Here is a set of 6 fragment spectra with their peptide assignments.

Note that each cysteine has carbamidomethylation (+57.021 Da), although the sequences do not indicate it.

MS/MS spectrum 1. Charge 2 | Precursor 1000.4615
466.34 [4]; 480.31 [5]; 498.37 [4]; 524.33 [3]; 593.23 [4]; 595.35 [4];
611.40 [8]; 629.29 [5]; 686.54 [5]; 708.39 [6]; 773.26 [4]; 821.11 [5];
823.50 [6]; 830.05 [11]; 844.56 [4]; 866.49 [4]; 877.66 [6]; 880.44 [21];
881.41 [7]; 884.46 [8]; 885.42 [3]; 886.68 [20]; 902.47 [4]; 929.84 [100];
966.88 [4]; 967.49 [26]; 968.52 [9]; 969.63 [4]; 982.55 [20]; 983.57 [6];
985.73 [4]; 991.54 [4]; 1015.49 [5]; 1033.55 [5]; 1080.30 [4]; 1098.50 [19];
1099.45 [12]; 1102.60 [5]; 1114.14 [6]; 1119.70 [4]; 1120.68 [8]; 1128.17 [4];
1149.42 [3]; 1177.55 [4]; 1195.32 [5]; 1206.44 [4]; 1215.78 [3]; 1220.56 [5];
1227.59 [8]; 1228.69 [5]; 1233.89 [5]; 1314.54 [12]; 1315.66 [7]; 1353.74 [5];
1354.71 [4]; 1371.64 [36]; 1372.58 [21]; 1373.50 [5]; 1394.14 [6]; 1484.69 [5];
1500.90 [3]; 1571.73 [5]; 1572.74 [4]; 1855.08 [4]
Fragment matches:
* 466.34 = y4
* 595.35 = y5
* 708.39 = y6
* 823.50 = y7
* 880.44 = y8
* 967.49 = y9
* 1098.50 = y10
* 1227.59 = y11
* 1314.54 = y12
* 1371.64 = y13
* 1484.69 = y14
* 1571.73 = y15
* 830.05 = y16²⁺
* 886.68 = y17²⁺
* 629.29 = b6
* 902.47 = b9
* 1033.55 = b10
* 1120.68 = b11
* 1177.55 = b12
* 1353.74 = y13-H2O
* 498.37 = b5-H2O
* 611.40 = b6-H2O
* 884.46 = b9-H2O
* 1015.49 = b10-H2O
* 1102.60 = b11-H2O
* 991.54 = precursor-H2O²⁺
* 881.41 = y8 13C
* 885.42 = b9-H2O 13C
* 968.52 = y9 13C
* 1099.45 = y10 13C
* 1228.69 = y11 13C
* 1315.66 = y12 13C
* 1354.71 = y13-H2O 13C
* 1372.58 = y13 13C
* 1572.74 = y15 13C
Peptide call: DILSSIGSEMSGDLEDGFK (prob. 99%)
Theoretical neutral mass: 1998.9092 Da

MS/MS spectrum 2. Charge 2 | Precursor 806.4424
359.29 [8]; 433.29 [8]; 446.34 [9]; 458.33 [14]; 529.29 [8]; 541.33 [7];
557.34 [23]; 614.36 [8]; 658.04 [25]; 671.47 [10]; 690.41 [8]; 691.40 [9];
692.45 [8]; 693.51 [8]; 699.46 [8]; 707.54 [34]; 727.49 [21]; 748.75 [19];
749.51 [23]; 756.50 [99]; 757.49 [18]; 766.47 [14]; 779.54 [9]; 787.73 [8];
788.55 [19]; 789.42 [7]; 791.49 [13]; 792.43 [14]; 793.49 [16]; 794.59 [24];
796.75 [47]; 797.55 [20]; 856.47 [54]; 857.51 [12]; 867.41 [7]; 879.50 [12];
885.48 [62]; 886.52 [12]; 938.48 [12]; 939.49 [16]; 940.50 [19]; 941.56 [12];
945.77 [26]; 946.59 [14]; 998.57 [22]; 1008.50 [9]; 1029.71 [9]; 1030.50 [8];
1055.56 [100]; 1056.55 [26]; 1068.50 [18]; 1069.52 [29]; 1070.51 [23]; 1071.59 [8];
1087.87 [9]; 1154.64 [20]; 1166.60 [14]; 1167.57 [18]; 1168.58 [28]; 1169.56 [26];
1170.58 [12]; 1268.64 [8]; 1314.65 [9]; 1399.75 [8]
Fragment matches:
* 446.34 = y4
* 756.50 = y7
* 885.48 = y8
* 998.57 = y9
* 1055.56 = y10
* 1154.64 = y11
* 1314.65 = y12
* 658.04 = y12²⁺
* 707.54 = y13²⁺
* 458.33 = b4
* 557.34 = b5
* 614.36 = b6
* 727.49 = b7
* 856.47 = b8
* 1166.60 = b11
* 867.41 = y8-H2O
* 529.29 = a5
* 699.46 = a7
* 757.49 = y7 13C
* 857.51 = b8 13C
* 886.52 = y8 13C
* 1056.55 = y10 13C
Peptide call: VVVCVGLEPNVDLAK (prob. 99%)
Theoretical neutral mass: 1610.8702 Da

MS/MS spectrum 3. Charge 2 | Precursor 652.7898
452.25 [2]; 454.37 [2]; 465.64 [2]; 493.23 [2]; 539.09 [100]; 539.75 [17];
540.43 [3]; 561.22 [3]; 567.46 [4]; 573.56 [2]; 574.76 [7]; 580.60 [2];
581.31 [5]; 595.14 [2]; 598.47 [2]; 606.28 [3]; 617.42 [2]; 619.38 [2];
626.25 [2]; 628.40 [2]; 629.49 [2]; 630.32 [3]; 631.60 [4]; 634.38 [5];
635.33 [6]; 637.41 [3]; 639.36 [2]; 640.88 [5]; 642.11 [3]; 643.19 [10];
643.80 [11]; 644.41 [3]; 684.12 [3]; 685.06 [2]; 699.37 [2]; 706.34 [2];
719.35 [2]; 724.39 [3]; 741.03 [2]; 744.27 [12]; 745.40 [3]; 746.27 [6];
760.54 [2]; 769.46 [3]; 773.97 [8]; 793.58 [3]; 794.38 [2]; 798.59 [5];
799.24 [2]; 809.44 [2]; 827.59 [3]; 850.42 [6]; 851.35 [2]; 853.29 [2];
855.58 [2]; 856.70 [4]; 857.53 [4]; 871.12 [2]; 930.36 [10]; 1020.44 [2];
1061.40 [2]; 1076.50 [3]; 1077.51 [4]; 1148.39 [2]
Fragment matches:
* 452.25 = y3
* 581.31 = y4
* 744.27 = y5
* 930.36 = y6
* 1148.39 = y8
* 561.22 = b5
* 724.39 = b6
* 643.80 = precursor-H2O²⁺
* 745.40 = y5 13C
Peptide call: GVSMWYENYR (prob. 90%)
Theoretical neutral mass: 1303.5656 Da

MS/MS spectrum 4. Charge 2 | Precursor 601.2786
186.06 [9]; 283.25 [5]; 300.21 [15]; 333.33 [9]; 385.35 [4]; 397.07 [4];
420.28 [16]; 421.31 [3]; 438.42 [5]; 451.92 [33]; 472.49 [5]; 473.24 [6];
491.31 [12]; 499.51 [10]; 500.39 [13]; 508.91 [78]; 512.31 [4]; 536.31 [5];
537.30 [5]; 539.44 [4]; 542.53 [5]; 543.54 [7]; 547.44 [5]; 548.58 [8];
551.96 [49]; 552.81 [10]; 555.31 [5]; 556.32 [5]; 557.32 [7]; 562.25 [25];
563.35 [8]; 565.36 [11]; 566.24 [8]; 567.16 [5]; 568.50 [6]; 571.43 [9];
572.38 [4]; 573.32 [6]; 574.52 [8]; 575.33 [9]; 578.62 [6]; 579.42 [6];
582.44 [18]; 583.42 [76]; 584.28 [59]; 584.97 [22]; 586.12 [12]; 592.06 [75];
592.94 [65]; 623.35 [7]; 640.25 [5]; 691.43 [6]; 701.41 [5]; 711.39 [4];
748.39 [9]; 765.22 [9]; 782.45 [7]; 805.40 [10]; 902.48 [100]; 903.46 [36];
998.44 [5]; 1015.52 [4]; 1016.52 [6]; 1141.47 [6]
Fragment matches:
* 333.33 = y3
* 420.28 = y4
* 491.31 = y5
* 562.25 = y6
* 691.43 = y7
* 748.39 = y8
* 805.40 = y9
* 902.48 = y10
* 451.92 = y10²⁺
* 1016.52 = y11
* 508.91 = y11²⁺
* 186.06 = b2
* 300.21 = b3
* 640.25 = b7
* 711.39 = b8
* 782.45 = b9
* 473.24 = y5-H2O
* 998.44 = y11-H2O
* 283.25 = b3-NH3
* 623.35 = b7-NH3
* 592.06 = precursor-H2O²⁺
* 421.31 = y4 13C
* 563.35 = y6 13C
* 903.46 = y10 13C
Peptide call: ANNPGGEAASSAR (prob. 99%)
Theoretical neutral mass: 1200.5483 Da

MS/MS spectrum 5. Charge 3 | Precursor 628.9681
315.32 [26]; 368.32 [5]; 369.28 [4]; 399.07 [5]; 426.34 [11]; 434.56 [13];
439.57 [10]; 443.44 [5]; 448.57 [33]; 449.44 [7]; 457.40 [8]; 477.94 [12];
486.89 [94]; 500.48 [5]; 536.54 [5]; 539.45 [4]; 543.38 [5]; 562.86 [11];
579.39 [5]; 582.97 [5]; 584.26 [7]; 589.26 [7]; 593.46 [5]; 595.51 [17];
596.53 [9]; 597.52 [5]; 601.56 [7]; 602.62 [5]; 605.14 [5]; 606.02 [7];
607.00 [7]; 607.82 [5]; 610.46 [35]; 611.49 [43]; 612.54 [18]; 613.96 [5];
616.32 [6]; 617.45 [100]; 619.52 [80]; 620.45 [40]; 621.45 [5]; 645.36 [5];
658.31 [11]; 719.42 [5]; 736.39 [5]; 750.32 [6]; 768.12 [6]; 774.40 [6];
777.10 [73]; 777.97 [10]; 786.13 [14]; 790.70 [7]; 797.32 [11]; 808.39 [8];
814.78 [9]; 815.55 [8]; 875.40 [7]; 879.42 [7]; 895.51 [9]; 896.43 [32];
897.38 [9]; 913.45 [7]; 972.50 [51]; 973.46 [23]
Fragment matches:
* 315.32 = y3
* 645.36 = y6
* 774.40 = y7
* 875.40 = y8
* 972.50 = y9
* 486.89 = y9²⁺
* 536.54 = y10²⁺
* 593.46 = y11²⁺
* 658.31 = y12²⁺
* 443.44 = b4
* 913.45 = b8
* 457.40 = b8²⁺
* 786.13 = b14²⁺
* 477.94 = y9-H2O²⁺
* 368.32 = b3-H2O
* 426.34 = b4-NH3
* 797.32 = b7-NH3
* 895.51 = b8-H2O
* 448.57 = b8-H2O²⁺
* 777.10 = b14-H2O²⁺
* 973.46 = y9 13C
Peptide call: QQEGKENVPTENTDPAK (prob. 99%)
Theoretical neutral mass: 1883.8861 Da

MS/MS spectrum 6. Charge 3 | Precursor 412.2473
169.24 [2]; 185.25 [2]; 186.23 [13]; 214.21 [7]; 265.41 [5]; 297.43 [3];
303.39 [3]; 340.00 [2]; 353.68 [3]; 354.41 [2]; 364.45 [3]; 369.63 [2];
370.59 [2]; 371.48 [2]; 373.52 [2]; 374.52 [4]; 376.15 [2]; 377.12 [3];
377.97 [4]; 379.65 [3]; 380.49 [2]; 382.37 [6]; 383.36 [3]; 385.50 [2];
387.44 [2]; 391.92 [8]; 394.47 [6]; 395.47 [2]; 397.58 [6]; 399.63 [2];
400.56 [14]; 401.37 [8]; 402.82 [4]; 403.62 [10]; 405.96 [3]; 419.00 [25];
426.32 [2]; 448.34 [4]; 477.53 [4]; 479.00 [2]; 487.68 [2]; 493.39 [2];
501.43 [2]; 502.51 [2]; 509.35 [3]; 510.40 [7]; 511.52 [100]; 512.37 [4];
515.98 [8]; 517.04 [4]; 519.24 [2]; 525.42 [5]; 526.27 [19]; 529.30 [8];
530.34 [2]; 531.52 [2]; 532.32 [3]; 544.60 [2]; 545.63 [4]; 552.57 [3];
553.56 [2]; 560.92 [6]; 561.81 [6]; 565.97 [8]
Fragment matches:
* 529.30 = y4
* 419.00 = y7²⁺
* 511.52 = y9²⁺
* 214.21 = b2
* 186.23 = a2
* 530.34 = y4 13C
Peptide call: NVGKPPLPEKR (prob. 99%)
Theoretical neutral mass: 1233.7194 Da

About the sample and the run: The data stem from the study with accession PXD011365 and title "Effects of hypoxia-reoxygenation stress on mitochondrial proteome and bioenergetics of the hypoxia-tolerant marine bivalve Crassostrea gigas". Sample origin: Magallana gigas. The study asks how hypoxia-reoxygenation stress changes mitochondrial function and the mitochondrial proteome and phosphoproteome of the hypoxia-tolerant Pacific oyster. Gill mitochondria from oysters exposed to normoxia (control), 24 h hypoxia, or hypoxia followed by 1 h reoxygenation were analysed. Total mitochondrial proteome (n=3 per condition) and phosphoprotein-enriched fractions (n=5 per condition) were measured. The proteins had been digested by trypsin. Fragment m/z values are accurate only to about 0.5.